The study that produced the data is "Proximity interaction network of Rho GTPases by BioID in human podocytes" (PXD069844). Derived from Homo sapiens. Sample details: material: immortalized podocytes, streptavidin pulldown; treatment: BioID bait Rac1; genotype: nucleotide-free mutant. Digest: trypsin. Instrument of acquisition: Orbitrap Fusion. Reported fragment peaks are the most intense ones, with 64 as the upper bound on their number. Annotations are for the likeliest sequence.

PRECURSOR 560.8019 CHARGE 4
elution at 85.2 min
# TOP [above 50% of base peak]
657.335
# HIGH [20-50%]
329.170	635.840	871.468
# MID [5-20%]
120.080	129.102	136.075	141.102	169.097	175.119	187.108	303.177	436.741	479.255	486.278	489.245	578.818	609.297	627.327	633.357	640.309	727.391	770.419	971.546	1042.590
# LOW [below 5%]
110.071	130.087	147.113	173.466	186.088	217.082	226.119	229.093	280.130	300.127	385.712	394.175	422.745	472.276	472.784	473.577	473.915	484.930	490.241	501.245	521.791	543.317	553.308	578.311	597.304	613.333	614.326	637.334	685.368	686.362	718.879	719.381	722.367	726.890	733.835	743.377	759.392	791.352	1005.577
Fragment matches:
- 657.335: y6
- 329.170: y6 2+
- 871.468: y8
- 635.840: b11 2+
- 489.245: y4
- 578.818: b10 2+
- 770.419: y7
- 303.177: y2
- 971.546: b8
- 627.327: b11-NH3 2+
- 1042.590: b9
- 175.119: y1
- 141.102: PA-CO internal
- 486.278: b8 2+
- 640.309: y6-NH3
- 727.391: b13-NH3 2+
- 169.097: PA internal
- 436.741: b7 2+
- 543.317: b4
- 726.890: b13-H2O 2+
- 521.791: b9 2+
- 685.368: b12 2+
- 385.712: y7 2+
- 759.392: b6
- 226.119: b2-H2O
- 229.093: NN internal
- 217.082: SE internal
- 186.088: AN internal
Interpretation: DKLK[Carboxymethyl]SELVANNVTLPAGEQR
Chance of being right: 0.50
Other possibilities: DK[Carboxymethyl]LKSELVANNVTLPAGEQR, probability 0.20
Neutral mass: 2239.178 Da